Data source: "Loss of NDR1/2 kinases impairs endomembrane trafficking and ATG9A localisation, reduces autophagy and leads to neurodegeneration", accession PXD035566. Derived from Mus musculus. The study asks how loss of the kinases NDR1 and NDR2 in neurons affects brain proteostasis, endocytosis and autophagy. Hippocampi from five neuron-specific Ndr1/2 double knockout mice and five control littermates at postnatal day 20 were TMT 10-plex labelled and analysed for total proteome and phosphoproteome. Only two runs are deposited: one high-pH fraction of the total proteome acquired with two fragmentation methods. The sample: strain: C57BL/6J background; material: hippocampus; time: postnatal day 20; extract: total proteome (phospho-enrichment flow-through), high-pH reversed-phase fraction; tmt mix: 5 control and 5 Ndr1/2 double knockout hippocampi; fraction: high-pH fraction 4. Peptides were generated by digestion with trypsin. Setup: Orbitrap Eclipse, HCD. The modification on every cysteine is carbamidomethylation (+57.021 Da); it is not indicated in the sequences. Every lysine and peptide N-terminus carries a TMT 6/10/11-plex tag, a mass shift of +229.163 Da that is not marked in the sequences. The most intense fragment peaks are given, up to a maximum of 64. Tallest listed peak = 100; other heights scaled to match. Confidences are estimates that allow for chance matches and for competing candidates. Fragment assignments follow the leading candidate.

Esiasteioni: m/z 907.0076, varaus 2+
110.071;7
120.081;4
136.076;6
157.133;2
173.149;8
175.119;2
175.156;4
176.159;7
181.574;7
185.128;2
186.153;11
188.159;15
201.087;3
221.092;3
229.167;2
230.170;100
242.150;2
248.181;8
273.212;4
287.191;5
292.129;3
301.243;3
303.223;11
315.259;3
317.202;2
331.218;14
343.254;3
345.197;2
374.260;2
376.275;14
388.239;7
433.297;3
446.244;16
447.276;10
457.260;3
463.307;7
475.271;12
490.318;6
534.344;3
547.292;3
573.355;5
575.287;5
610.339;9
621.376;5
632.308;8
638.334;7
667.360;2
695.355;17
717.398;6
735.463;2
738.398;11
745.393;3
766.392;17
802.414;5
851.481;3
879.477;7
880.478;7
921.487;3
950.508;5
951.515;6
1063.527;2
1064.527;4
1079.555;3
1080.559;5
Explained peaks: y1 (376.275), y2 (463.307), y3 (534.344), y4 (621.376), b1 (331.218), b2 (388.239), b3 (475.271), b4 (638.334), b5 (695.355), b6 (766.392), b7 (879.477), b8 (950.508), b9 (1079.555), b3-18 (457.260), a1 (303.223), a3 (447.276), a4 (610.339), a5 (667.360), a6 (738.398), a7 (851.481), int GAL (242.150), int YGA (292.129), Imm-Y (136.076), tag ion (230.170), b7 M+1 (880.478)
Candidates:
1. TGSYGALAEISASK [very strong]
Mods: only the fixed ones
Elemental formula: C74[13C]8H135N17[15N]2O26
Calculated monoisotopic mass: 1812.0035 Da
Share of listed intensity explained: 60%
Bond coverage: 13 of 13
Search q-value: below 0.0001
Protein: Protein phosphatase 1 regulatory subunit 12A (Ppp1r12a, Q9DBR7)
Position in protein: 443-456
Organism: Mus musculus
Measured neutral mass: 1812.001 Da
Apparently also in the isolation window: TDEGLGFNIM[Oxidation]GGK, 2+, precursor 906.98. Ions: y2 (433.297), b2 (446.244), y3 (490.318), b3 (575.287), b4 (632.308), b5 (745.393), b6 (802.414), b8 (1063.527)